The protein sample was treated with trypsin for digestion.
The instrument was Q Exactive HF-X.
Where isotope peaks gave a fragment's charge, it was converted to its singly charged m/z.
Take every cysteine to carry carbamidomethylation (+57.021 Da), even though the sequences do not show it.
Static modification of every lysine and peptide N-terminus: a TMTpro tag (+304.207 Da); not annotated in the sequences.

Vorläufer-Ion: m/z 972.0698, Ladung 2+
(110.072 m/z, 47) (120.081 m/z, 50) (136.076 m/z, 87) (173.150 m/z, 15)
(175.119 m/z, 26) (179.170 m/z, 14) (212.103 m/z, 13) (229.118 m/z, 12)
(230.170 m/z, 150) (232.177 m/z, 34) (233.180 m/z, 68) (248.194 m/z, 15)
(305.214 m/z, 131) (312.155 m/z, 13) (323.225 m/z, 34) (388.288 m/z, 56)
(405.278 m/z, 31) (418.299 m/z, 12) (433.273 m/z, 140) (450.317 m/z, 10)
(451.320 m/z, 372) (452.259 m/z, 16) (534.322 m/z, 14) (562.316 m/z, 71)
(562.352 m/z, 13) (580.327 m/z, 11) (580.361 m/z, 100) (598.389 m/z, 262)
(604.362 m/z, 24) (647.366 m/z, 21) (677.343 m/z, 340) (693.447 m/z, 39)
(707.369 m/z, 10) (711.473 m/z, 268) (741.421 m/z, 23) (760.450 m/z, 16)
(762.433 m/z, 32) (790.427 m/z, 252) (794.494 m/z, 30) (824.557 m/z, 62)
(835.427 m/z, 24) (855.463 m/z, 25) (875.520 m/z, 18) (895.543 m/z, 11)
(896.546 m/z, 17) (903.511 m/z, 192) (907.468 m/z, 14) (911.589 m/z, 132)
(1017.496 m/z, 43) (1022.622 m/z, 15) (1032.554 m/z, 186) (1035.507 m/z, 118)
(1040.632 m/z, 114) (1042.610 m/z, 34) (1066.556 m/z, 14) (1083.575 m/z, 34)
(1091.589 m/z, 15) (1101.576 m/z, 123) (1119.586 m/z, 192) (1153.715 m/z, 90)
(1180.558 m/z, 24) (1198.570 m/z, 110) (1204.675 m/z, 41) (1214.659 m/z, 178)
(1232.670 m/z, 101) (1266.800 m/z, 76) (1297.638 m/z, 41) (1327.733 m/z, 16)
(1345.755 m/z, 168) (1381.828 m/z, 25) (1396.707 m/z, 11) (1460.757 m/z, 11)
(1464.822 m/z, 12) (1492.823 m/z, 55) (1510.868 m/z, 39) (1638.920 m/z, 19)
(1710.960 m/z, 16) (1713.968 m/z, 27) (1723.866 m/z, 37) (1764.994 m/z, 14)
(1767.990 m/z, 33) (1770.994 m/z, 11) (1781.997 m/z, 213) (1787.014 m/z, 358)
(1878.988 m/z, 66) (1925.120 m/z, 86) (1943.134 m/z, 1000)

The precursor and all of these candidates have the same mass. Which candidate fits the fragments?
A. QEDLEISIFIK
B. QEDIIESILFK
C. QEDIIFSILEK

Which one? B, QEDIIESILFK.

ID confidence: confident, 99%
Annotated peaks: 451.320: y1 | 598.389: y2 | 711.473: y3 | 824.557: y4 | 911.589: y5 | 1040.632: y6 | 1153.715: y7 | 1266.800: y8 | 1381.828: y9 | 1510.868: y10 | 433.273: b1 | 562.316: b2 | 677.343: b3 | 790.427: b4 | 903.511: b5 | 1032.554: b6 | 1119.586: b7 | 1232.670: b8 | 1345.755: b9 | 1492.823: b10 | 1022.622: y6-H2O | 1101.576: b7-H2O | 1214.659: b8-H2O | 1327.733: b9-H2O | 405.278: a1 | 534.322: a2 | 762.433: a4 | 875.520: a5 | 1091.589: a7 | 1204.675: a8 | 1464.822: a10 | 1943.134: precursor | 229.118: internal-DI | 120.081: imm(F) | 305.214: intact tag